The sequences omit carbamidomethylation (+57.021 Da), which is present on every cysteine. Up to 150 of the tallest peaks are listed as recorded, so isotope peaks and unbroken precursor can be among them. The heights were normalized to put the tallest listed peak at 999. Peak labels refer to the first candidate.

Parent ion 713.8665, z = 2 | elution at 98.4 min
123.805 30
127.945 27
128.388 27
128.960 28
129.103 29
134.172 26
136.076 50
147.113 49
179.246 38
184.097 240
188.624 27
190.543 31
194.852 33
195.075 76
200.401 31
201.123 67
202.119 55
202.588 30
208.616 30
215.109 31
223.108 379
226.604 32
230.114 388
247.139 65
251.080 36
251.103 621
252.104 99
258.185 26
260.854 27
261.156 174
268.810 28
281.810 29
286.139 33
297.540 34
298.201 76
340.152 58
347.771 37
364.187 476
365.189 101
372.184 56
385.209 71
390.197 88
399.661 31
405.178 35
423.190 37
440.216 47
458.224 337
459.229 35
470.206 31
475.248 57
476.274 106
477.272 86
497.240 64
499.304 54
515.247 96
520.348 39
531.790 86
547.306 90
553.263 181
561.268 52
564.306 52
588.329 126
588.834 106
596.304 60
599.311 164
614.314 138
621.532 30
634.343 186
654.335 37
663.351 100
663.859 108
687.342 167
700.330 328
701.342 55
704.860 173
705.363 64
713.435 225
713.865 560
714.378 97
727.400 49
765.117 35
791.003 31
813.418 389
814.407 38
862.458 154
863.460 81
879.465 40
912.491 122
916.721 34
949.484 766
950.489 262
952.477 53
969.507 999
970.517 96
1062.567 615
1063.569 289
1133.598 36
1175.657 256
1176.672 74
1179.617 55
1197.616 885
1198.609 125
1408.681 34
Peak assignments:
| m/z | ion |
|---|---|
| 969.507 | y8 |
| 1197.616 | y9 |
| 713.865 | precursor(2+) |
| 813.418 | y6 |
| 230.114 | b2 |
| 458.224 | b3 |
| 700.330 | y5 |
| 553.263 | y4 |
| 261.156 | y2 |
| 704.860 | precursor-H2O(2+) |
| 599.311 | y9(2+) |
| 614.314 | b5 |
| 1198.609 | y9+i |
| 912.491 | y7 |
| 663.351 | y10(2+) |
| 970.517 | y8+i |
| 515.247 | b4 |
| 390.197 | y3 |
| 385.209 | internal K(succ)GV |
| 497.240 | b4-H2O |
| 705.363 | precursor-H2O(2+)+i |
| 596.304 | b5-H2O |
| 372.184 | y3-H2O |
| 202.119 | a2 |
| 1179.617 | y9-H2O |
| 952.477 | y8-NH3 |
| 136.076 | immonium Y |
| 727.400 | b6 |
| 147.113 | y1 |
| 440.216 | b3-H2O |
| 654.335 | y10-H2O(2+) |
| 459.229 | b3+i |
| 286.139 | internal K(succ)G |
| 129.103 | y1-H2O |
Rank 1: TQK(succ)GVIFYENK
Certainty: 99%
Not ruled out: -
Modified residues: succinylation on K3; Error: +3.1 ppm; Intensity explained: 45%; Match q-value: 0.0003; Protein match: Alcohol dehydrogenase 3, mitochondrial (ADH3, P07246); Residues whose order the peaks leave open: none

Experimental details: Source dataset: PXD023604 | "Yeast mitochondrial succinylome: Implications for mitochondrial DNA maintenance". Sample source (organism): Saccharomyces cerevisiae. The sample: material: mitochondria (mitoplasts); genotype: wild type; extract: anti-succinyllysine enrichment. Proteins were cut into peptides with trypsin. Fragment spectra were generated by HCD and measured on LTQ Orbitrap Elite.